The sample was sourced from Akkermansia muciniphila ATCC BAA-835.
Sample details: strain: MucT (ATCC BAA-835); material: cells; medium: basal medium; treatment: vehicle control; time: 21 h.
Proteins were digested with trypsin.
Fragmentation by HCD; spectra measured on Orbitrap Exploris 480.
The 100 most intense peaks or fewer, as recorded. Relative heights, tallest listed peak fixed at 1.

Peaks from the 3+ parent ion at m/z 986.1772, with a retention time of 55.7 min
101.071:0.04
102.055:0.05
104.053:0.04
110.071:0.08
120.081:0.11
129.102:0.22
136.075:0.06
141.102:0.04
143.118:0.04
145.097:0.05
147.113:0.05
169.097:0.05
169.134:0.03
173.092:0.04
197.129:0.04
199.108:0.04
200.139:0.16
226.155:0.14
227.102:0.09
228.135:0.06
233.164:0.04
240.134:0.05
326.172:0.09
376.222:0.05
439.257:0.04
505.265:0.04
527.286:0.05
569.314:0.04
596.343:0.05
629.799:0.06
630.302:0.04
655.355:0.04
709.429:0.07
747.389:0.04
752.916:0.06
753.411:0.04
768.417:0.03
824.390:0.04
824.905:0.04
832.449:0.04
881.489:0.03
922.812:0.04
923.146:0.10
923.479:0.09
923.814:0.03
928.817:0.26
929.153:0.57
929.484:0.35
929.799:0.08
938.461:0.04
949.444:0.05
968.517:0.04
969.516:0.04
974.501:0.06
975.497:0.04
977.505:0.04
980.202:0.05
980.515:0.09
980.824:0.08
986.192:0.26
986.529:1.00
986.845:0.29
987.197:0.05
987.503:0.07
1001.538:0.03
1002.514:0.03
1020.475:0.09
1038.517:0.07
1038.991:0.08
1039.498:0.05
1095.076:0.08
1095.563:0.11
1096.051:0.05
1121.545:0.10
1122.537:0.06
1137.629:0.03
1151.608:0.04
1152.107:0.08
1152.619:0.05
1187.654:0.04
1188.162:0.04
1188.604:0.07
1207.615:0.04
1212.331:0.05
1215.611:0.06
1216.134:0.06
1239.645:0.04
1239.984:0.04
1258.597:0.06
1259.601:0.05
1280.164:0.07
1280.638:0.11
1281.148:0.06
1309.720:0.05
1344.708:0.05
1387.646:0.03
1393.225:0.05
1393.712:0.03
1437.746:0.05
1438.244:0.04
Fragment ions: 147.11 y1 +K, 376.22 y3 +TQ, 505.27 y4 +E, 747.39 y6 +LE, 949.44 y8 +SD, 1020.48 y9 +A, 1121.55 y10 +T, 1258.60 y11 +H, 629.80 y11²⁺, 1387.65 y12 +E, 824.39 y14²⁺ +IF, 938.46 y16²⁺ +LD, 1038.52 y18²⁺ +SL, 1095.08 y19²⁺ +L, 1151.61 y20²⁺ +L, 1215.61 y21²⁺ +Q, 1280.16 y22²⁺ +E, 928.82 y24³⁺ +PK, 173.09 b2 +TA, 527.29 b5 +PKE, 655.36 b6 +Q, 768.42 b7 +L, 129.10 y1-H2O, 145.10 a2, 980.52 precursor-NH3³⁺, 596.34 int PKEQL, 709.43 int PKEQLL, 101.07 Q immonium, 102.06 E immonium, 110.07 H immonium, 120.08 F immonium, 630.30 y11²⁺ 13C, 929.15 y24³⁺ 13C, 929.48 y24³⁺ 13C2, 1152.11 y20²⁺ 13C, 1152.62 y20²⁺ 13C2, 1259.60 y11 13C
Possible identities:
- TAPKEQLLSLLDIFEHTASDLEETQK (99%)
Modifications: none
Explained intensity: 40%
Bonds covered: 17 of 25
Source protein: Uncharacterized protein (Amuc_1485, B2UL34)
Position in protein: 136-161
Protein's organism: Akkermansia muciniphila
Residues the ladder does not order: T1-A2, P3-K4, S9-L10, L11-D12, I13-F14, S19-D20, L21-E22, T24-Q25